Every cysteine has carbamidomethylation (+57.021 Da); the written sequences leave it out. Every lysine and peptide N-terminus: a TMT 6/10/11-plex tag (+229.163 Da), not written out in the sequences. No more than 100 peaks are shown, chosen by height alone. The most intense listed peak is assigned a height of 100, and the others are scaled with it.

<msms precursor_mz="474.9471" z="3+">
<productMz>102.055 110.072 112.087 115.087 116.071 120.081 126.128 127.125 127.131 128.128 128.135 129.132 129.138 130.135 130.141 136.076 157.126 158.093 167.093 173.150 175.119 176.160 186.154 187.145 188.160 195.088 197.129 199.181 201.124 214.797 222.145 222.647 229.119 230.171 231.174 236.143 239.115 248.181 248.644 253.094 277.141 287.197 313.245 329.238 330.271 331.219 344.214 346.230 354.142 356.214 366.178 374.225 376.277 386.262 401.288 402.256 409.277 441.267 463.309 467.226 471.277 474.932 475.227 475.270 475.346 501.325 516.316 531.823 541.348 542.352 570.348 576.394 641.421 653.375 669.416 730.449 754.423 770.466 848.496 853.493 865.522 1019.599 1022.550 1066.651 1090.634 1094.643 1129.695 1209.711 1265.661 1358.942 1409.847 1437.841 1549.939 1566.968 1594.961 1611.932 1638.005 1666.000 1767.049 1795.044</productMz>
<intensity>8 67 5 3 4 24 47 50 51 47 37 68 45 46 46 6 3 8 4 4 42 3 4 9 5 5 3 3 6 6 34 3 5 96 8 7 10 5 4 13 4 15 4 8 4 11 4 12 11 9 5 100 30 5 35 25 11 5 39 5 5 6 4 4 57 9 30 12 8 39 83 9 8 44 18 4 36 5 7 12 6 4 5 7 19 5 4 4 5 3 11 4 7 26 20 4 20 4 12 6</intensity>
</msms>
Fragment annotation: 374.225: b2, 230.171: tag ion, 570.348: b4, 129.132: reporter ion, 110.072: immonium H, 127.131: reporter ion, 127.125: reporter ion, 128.128: reporter ion, 126.128: reporter ion, 130.141: reporter ion, 130.135: reporter ion, 129.138: reporter ion, 653.375: y5, 175.119: y1, 542.352: a4, 128.135: reporter ion, 754.423: y6, 401.288: y3, 516.316: y4, 669.416: b5, 253.094: internal-HD, 853.493: y7, 346.230: a2, 354.142: internal-THD, 239.115: internal-TH, 356.214: b2-H2O, 158.093: y1-NH3, 641.421: a5, 231.174: tag ion iso1, 201.124: internal-VT, 471.277: b3, 112.087: immonium R-NH3, 366.178: internal-HDL, 229.119: internal-DL, 467.226: internal-THDL, 770.466: b6, 1022.550: b8, 197.129: internal-PV
Likeliest peptide: GSPVVTHDLLR (99%)
PTMs: only the fixed ones; Calculated mass: 1421.8194 Da; Error: +0.1 ppm; Bond coverage: 8 of 10; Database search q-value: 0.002; Neutral mass: 1421.819 Da; Order not fixed by the main ion series: G1-S2

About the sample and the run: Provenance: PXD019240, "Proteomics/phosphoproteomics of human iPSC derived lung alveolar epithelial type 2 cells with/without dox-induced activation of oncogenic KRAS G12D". Sample organism: Homo sapiens. Sample details: strain: iPSC line with NKX2-1 GFP and SFTPC tdTomato reporters; material: iPSC-derived alveolar epithelial type 2 cells; genotype: doxycycline-inducible KRAS G12D in AAVS1; extract: whole proteome; tmt mix: doxycycline vs vehicle. Proteolysis: trypsin. Recorded on Q Exactive HF-X. The peak lists were processed by MaxQuant, which moves fragments of known charge to their 1+ m/z.